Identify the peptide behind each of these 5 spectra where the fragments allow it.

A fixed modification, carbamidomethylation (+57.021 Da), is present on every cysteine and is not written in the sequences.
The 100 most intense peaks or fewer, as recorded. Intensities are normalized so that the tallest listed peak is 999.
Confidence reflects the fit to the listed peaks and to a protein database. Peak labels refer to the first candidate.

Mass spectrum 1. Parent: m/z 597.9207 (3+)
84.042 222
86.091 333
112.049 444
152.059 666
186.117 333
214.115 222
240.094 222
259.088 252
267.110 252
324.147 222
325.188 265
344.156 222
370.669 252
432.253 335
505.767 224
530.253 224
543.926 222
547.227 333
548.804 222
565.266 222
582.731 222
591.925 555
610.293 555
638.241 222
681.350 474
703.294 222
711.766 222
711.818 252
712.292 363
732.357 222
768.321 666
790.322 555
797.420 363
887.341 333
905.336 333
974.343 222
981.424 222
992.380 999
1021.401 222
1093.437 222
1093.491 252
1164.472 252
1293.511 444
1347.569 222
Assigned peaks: 992.380 [y_7], 768.321 [y_12++], 591.925 [prec-H2O+++], 610.293 [b_5-H2O], 790.322 [y_5], 1293.511 [y_10], 432.253 [y_3], 547.227 [y_8++], 887.341 [y_6-H2O], 905.336 [y_6], 1164.472 [y_9], 530.253 [y_4-NH3], 240.094 [b_2-NH3], 565.266 [prec-H3PO4+++], 582.731 [y_9++], 638.241 [y_10-H2O++], 711.766 [y_11++], 974.343 [y_7-H2O], 1093.437 [y_8]
ID: QQIEEATSDY(ph)DREK
Conf.: 99%
Mass error: +2.4 ppm

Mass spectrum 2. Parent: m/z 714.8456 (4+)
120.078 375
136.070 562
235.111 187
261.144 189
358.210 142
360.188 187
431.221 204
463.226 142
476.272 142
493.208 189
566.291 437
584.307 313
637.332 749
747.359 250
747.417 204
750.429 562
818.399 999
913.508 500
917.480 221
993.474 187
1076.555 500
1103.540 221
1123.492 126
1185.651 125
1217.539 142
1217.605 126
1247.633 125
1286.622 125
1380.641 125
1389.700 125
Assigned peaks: 818.399 [b_8], 637.332 [y_6], 750.429 [y_7], 1076.555 [y_9], 566.291 [y_5], 120.078 [imm. F], 584.307 [b_6], 747.359 [b_7], 917.480 [b_9], 1103.540 [b_11], 493.208 [internal-NYSQ], 1217.605 [b_12], 1380.641 [b_13], 1389.700 [y_12]
ID: DSGKPVYAVGENYSQGQYYLASFANK
Conf.: 90%
Mass error: +4.6 ppm

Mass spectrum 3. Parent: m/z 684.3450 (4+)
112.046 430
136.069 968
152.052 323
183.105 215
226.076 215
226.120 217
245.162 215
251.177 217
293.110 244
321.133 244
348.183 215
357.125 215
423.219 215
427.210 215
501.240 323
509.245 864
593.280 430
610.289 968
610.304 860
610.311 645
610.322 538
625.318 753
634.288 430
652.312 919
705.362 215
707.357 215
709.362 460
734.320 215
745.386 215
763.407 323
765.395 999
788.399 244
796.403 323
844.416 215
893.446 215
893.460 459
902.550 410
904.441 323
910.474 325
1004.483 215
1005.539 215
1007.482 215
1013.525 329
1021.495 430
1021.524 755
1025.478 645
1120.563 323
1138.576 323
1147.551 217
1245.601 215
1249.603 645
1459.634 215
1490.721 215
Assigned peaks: 765.395 [b_7], 610.289 [y_5], 652.312 [b_6], 509.245 [y_4], 625.318 [b_11++], 1025.478 [y_9], 1249.603 [b_11], 709.362 [y_6], 634.288 [b_6-H2O], 1021.495 [b_9], 796.403 [y_7], 904.441 [b_16-NH3++], 1120.563 [b_10], 893.446 [b_8], 1004.483 [b_9-NH3]
ID: DAQHTVLQQVEYLALDNSVTGYNR
Conf.: 90%
Mass error: +5.5 ppm

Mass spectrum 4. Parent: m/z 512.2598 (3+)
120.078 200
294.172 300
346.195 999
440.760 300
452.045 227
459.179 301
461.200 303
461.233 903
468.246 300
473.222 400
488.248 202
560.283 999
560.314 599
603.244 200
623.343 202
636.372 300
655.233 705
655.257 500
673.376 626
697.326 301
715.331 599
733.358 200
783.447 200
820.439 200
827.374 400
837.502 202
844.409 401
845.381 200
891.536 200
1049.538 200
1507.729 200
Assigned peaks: 560.283 [y_5], 673.376 [y_6], 715.331 [b_7], 697.326 [b_7-H2O], 468.246 [b_5-H2O], 120.078 [imm. F], 820.439 [y_7], 845.381 [b_8-NH3]
ID: ELGSVNDFIVDGNR
Conf.: 60%
Alternatives: anything else (prob. 40%)

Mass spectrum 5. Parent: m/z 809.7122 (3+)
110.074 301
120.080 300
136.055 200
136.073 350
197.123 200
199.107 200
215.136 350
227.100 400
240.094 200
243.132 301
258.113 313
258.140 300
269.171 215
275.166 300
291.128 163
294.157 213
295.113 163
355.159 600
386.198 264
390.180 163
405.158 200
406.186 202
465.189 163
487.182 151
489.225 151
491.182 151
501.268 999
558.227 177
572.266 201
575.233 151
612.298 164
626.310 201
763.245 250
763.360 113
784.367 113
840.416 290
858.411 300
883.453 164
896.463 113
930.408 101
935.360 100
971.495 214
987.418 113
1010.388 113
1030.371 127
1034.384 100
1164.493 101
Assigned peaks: 501.268 [y_4], 355.159 [internal-PEQ], 227.100 [internal-EP], 215.136 [a_2], 136.073 [imm. Y], 243.132 [b_2], 120.080 [imm. F], 258.140 [y_2-NH3], 275.166 [y_2], 858.411 [y_7], 840.416 [y_7-H2O], 386.198 [y_3-H2O], 971.495 [y_8], 572.266 [b_5-H2O], 199.107 [internal-EP-CO], 612.298 [y_5-H2O], 1164.493 [b_10]
ID: ELAFEQM(ox)NNAEYIEVEPEQK
Conf.: 90%
Mass error: +8.2 ppm

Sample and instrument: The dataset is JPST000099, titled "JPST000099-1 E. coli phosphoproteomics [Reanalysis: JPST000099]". Organism of origin: Escherichia coli. Proteins were subjected to digestion with trypsin. These spectra were measured on TripleTOF 5600.